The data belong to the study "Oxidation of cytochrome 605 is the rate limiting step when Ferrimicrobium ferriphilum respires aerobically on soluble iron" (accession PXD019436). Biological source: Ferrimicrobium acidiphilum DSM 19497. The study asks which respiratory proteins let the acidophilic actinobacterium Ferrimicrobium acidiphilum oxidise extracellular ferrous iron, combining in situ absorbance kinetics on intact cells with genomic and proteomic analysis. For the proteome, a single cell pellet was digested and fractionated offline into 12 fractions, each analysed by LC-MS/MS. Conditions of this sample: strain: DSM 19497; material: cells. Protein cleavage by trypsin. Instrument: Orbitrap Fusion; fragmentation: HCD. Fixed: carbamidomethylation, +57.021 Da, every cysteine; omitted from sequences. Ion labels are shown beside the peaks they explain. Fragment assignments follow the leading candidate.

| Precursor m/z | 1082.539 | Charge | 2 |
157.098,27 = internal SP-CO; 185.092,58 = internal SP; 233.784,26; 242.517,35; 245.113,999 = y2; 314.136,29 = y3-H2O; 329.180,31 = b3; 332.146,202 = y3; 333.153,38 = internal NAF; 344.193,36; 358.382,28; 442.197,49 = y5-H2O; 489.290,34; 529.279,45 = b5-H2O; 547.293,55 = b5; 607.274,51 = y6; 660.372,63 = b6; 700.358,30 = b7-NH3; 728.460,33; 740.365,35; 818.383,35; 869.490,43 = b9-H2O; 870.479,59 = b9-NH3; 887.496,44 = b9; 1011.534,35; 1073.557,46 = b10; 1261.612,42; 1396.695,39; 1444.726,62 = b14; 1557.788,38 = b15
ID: TLNAFLGGLWQDGALFGASPE
Reliability: 90%
Not ruled out: n/a
PTMs: none | Elemental formula: C100H146N24O30 | Explained intensity: 84% | Cleavages seen: 9 of 20 | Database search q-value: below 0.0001 | Protein: Phage tail sheath protein (FEAC_28460, A0A0D8FR14)